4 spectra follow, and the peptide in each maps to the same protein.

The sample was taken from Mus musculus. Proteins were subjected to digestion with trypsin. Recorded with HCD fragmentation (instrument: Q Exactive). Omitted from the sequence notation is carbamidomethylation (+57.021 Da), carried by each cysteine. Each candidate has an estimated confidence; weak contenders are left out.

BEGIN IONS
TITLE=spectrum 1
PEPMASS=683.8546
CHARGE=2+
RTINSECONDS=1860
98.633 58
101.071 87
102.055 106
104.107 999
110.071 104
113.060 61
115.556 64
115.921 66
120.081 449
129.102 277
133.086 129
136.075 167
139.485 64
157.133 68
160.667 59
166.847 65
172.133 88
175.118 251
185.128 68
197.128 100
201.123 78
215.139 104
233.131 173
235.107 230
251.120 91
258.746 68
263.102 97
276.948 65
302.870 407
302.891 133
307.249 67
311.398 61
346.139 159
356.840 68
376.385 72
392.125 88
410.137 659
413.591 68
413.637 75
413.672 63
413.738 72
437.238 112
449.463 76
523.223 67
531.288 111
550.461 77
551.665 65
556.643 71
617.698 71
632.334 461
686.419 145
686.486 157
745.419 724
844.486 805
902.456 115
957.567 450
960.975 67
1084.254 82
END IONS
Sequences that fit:
1) DFM(+15.99)IVLTNLER (99%)
Interpreted peaks:
- y1, 175.118
- y4, 531.288
- y5, 632.334
- y6, 745.419
- y7, 844.486
- y8, 957.567
- b2, 263.102
- b3, 410.137
- b4, 523.223
- y7-18^2, 413.738
- b3-64, 346.139
- b3-18, 392.125
- a2, 235.107
- int. LT-18, 197.128
- int. LT, 215.139
- imm. E, 102.055
- imm. F, 120.081

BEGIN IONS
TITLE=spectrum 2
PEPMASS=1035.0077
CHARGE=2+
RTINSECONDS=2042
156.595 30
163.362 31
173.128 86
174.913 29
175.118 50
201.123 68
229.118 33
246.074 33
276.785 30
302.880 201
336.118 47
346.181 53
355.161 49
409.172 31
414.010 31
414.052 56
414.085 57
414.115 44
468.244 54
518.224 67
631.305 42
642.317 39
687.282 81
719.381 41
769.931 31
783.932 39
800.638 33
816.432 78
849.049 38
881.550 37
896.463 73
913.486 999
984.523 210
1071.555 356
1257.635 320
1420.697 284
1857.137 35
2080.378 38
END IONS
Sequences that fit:
1) SLLDGYYWSAPPPYLGNR (99%)
Interpreted peaks:
- y1, 175.118
- y3, 346.181
- y6, 719.381
- y7, 816.432
- y8, 913.486
- y9, 984.523
- y10, 1071.555
- y11, 1257.635
- y12, 1420.697
- b2, 201.123
- y8-17, 896.463
- b5-18, 468.244
- b6-18, 631.305
- a2, 173.128
- int. LD, 229.118
- int. DGY, 336.118

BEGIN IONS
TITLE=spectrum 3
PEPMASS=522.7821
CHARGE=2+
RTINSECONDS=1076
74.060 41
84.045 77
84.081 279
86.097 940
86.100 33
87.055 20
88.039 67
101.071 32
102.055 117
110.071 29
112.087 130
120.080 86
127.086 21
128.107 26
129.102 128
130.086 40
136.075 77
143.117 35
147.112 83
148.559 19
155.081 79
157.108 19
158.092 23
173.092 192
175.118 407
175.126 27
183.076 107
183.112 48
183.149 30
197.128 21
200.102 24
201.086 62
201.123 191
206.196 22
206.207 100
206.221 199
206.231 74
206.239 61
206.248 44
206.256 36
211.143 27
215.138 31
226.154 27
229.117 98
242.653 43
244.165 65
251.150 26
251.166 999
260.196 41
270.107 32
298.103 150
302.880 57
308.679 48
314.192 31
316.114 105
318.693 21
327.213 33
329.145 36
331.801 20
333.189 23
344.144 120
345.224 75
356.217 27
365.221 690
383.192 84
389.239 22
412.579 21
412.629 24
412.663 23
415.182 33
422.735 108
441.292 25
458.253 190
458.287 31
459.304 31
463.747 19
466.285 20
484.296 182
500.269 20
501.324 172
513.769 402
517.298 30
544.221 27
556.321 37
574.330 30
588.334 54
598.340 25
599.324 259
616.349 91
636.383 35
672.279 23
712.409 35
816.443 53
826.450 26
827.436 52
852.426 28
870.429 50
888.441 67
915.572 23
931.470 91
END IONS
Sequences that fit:
1) IDDLAQEIK (99%)
Interpreted peaks:
- y1, 147.112
- y2, 260.196
- y3, 389.239
- y4, 517.298
- y5, 588.334
- y7, 816.443
- y8, 931.470
- b2, 229.117
- b3, 344.144
- y1-18, 129.102
- y1-17, 130.086
- y4-17, 500.269
- a2, 201.123
- int. AQE, 329.145
- int. DDLA, 415.182
- imm. E-18, 84.045
- imm. K-17, 84.081
- imm. L/I, 86.097
- imm. D, 88.039
- imm. Q, 101.071
- imm. E, 102.055

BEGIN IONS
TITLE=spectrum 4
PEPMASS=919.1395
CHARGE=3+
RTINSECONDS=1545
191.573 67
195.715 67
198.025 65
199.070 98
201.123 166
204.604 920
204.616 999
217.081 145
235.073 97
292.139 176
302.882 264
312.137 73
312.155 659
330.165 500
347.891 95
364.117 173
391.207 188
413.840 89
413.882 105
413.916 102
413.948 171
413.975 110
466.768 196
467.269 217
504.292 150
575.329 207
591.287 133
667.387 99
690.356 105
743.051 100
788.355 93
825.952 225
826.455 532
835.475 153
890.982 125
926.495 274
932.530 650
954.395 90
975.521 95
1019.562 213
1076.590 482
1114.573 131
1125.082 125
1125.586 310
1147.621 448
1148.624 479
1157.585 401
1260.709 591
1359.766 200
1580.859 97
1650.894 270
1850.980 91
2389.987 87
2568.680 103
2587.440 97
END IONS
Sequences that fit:
1) ISEISM(+15.99)EVAEPGHVLAGSPPAHLIER (99%)
Interpreted peaks:
- y5, 667.387
- y7, 835.475
- y8, 932.530
- y8^2, 466.768
- y9, 1019.562
- y10, 1076.590
- y11, 1147.621
- y12, 1260.709
- y13, 1359.766
- y16, 1650.894
- y16^2, 825.952
- y18, 1850.980
- y19^2, 975.521
- b2, 201.123
- b3, 330.165
- b3-18, 312.155
- b7-18, 788.355
- int. PGH, 292.139
- int. SM(+15.99)E, 364.117
- int. PGHV, 391.207
- int. PGHVL, 504.292
- int. PGHVLA, 575.329
- y8^2 M+1, 467.269
- y11 M+1, 1148.624

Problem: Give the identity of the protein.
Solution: Laminin subunit alpha-2 (Lama2, Q60675).